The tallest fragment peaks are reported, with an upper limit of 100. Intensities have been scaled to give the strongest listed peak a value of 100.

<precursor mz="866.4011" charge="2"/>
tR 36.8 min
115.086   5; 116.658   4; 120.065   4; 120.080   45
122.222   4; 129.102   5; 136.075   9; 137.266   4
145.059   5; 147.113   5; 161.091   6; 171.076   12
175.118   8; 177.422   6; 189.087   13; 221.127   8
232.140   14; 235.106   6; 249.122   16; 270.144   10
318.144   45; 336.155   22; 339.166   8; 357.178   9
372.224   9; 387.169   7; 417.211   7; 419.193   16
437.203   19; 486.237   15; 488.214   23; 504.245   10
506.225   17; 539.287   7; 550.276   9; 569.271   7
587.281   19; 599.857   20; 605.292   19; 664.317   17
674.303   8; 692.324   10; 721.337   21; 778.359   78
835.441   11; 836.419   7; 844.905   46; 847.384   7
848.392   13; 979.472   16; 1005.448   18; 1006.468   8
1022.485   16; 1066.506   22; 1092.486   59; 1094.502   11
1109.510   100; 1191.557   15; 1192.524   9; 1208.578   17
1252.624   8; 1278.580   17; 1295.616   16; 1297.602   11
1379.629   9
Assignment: TSFTSVSR(cit)SGGGGGGGFGR (90%)
Modifications: citrullination on R8
Chemical formula: C71H110N24O27
Share of listed intensity explained: 65%
Bonds covered: 12 of 18
From protein: Keratin, type II cytoskeletal 5 (KRT5, P13647)
Residues: 30-48
Protein's organism: Homo sapiens
Stretches of unproven order: T1-S2, R8-S9, G14-F17
Fragment ions: 175.118 -> y1; 232.140 -> y2; 550.276 -> y6; 664.317 -> y8; 721.337 -> y9; 778.359 -> y10; 1022.485 -> y12; 1109.510 -> y13; 1208.578 -> y14; 1295.616 -> y15; 189.087 -> b2; 336.155 -> b3; 437.203 -> b4; 847.384 -> y11-H2O; 1005.448 -> y12-NH3; 1092.486 -> y13-NH3; 1191.557 -> y14-NH3; 1379.629 -> y16-NH3; 171.076 -> b2-H2O; 318.144 -> b3-H2O; 419.193 -> b4-H2O; 506.225 -> b5-H2O; 605.292 -> b6-H2O; 692.324 -> b7-H2O; 1278.580 -> b15-H2O; 161.091 -> a2; 145.059 -> int SG; 221.127 -> int FT-CO; 235.106 -> int SF; 249.122 -> int FT; 120.080 -> imm. F

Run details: The sample material stems from Homo sapiens. Recorded for this sample: strain: HaCaT; material: keratinocyte cell lysate; medium: DMEM with 10% fetal bovine serum. Proteins were subjected to digestion with trypsin. Instrument: Orbitrap Fusion; fragmentation: HCD.